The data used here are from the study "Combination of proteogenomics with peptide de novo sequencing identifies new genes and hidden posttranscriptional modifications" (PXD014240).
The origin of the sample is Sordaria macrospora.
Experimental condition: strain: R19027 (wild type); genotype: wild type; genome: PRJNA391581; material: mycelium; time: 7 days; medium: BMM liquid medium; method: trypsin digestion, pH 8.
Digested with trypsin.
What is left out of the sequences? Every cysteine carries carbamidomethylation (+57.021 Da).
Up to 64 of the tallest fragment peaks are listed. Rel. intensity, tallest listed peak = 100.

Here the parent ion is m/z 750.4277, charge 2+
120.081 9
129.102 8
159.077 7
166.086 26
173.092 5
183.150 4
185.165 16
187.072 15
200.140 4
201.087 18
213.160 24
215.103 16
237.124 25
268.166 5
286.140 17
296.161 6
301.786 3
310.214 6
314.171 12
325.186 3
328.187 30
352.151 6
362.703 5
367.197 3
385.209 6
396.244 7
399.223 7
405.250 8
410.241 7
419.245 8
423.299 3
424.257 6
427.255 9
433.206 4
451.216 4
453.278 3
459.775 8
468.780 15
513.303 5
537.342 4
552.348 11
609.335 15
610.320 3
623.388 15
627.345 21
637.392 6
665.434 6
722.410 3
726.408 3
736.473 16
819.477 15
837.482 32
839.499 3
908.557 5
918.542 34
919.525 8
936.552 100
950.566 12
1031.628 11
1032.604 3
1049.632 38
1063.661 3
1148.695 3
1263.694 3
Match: EAIAKNPIVIVDAF [firm, 99%]
Mods: none
Calculated monoisotopic mass: 1498.8395 Da
Error: +0.9 ppm
Share of listed intensity explained: 84%
Species: Sordaria macrospora
Order not fixed by the main ion series: E1-A2
Labelled peaks: 120.08 F immonium; 159.08 internal DA-CO; 166.09 y1; 173.09 a2; 185.17 internal IV-CO; 187.07 internal DA; 200.14 internal AK; 201.09 b2; 213.16 internal IV; 215.10 internal VD; 237.12 y2; 286.14 internal VDA; 296.16 b3-H2O; 310.21 internal PIV; 314.17 b3; 325.19 internal NPI; 328.19 internal IVD; 352.15 y3; 362.70 b7++; 367.20 b4-H2O; 385.21 b4; 399.22 internal IVDA; 410.24 b8-H2O++; 419.25 b8++; 423.30 internal PIVI; 424.26 internal NPIV; 427.26 internal VIVD; 433.21 y4-H2O; 451.22 y4; 459.78 b9-H2O++; 468.78 b9++; 513.30 b5; 609.34 b6-H2O; 610.32 b6-NH3; 627.35 b6; 637.39 internal PIVIVD; 819.48 b8-H2O; 837.48 b8; 908.56 a9; 918.54 b9-H2O; 919.53 b9-NH3; 936.55 b9; 1031.63 b10-H2O; 1032.60 b10-NH3; 1049.63 b10; 1148.70 b11